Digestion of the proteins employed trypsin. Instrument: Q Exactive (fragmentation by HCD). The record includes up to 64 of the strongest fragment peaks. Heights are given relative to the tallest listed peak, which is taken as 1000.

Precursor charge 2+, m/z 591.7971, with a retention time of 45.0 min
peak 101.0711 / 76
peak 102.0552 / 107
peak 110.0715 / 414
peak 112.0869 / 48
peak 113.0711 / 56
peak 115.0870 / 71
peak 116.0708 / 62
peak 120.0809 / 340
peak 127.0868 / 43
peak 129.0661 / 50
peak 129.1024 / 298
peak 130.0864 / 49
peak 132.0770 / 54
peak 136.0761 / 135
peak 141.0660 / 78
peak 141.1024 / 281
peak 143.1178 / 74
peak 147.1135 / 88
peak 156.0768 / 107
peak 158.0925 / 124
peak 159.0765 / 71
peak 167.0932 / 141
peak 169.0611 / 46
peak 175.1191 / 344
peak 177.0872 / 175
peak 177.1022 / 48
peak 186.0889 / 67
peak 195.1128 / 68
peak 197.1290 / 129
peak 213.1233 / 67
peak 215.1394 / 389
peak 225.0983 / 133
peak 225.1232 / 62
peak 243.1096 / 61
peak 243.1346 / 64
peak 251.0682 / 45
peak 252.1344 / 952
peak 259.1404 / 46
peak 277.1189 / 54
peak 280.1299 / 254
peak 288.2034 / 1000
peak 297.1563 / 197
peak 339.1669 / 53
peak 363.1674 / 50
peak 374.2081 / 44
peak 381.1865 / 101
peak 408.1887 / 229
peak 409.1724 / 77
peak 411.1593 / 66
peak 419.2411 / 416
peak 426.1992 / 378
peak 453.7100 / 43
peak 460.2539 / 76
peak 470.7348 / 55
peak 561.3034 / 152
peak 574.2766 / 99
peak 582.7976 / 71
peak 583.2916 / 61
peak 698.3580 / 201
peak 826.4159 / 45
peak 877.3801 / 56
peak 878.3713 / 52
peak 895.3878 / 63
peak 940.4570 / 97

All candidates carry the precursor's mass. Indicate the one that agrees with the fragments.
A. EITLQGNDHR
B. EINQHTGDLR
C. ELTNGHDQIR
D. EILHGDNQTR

B
The number of matched b and y ions is 4 for A, 10 for B, 6 for C and 4 for D.

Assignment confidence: very high, 99%
Annotated peaks: y1+ (175.12), y2+ (288.20), y4+ (460.25), y5+ (561.30), y6+ (698.36), y7+ (826.42), y8+ (940.46), y8++ (470.73), b2+ (243.13), b8+ (895.39), y1-NH3+ (158.09), b2-H2O+ (225.12), b3-H2O+ (339.17), b8-H2O+ (877.38), b8-NH3+ (878.37), a1+ (102.06), a2+ (215.14), prec-H2O++ (582.80), prec-NH3++ (583.29), int(HTGD) (411.16), imm. Q (101.07), imm. H (110.07), imm. R-NH3 (112.09)